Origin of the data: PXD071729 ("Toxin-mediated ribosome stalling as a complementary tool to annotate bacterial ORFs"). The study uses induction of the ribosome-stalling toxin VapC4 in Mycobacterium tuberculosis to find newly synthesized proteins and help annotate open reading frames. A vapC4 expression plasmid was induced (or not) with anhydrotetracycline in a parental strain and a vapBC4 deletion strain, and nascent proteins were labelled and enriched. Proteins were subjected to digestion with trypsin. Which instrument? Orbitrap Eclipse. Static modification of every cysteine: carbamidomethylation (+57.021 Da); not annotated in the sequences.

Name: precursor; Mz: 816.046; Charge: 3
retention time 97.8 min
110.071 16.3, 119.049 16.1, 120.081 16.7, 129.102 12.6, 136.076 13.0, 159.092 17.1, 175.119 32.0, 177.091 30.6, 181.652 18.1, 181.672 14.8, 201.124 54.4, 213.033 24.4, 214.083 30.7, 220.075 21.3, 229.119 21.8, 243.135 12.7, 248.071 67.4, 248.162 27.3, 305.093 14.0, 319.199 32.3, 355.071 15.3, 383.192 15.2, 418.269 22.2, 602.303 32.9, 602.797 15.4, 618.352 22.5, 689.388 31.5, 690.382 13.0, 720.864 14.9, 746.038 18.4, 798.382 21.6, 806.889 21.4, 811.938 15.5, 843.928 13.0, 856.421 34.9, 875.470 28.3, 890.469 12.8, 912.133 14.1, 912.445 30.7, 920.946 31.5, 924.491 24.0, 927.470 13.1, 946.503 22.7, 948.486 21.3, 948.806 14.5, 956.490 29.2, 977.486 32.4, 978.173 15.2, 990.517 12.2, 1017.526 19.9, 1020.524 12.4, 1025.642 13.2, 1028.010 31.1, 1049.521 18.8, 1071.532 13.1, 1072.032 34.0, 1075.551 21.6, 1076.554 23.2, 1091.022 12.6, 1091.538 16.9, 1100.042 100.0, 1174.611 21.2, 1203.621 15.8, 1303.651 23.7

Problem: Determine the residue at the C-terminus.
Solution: Lysine, i.e. K.

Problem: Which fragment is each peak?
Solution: 248.162: y2 | 319.199: y3 | 418.269: y4 | 618.352: y6 | 689.388: y7 | 875.470: y8 | 946.503: y9 | 1075.551: y10 | 1174.611: y11 | 1303.651: y12 | 720.864: y13²⁺ | 806.889: y15²⁺ | 856.421: y16²⁺ | 920.946: y17²⁺ | 977.486: y18²⁺ | 1028.010: y19²⁺ | 1071.532: y20²⁺ | 1100.042: y21²⁺ | 248.071: b2 | 305.093: b3 | 129.102: y1-H2O | 201.124: y4-NH3²⁺ | 798.382: y15-NH3²⁺ | 1091.022: y21-H2O²⁺ | 1091.538: y21-NH3²⁺ | 220.075: a2 | 229.119: int EV | 243.135: int IE | 110.071: imm(H) | 159.092: imm(W) | 1076.554: y10 isotope

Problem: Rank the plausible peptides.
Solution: SCGSTIEVGDHEVEAWAAEVATK 99%

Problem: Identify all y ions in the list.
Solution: y2, y3, y4, y6, y7, y8, y9, y10, y11, y12, y13, y15, y16, y17, y18, y19, y20 and y21.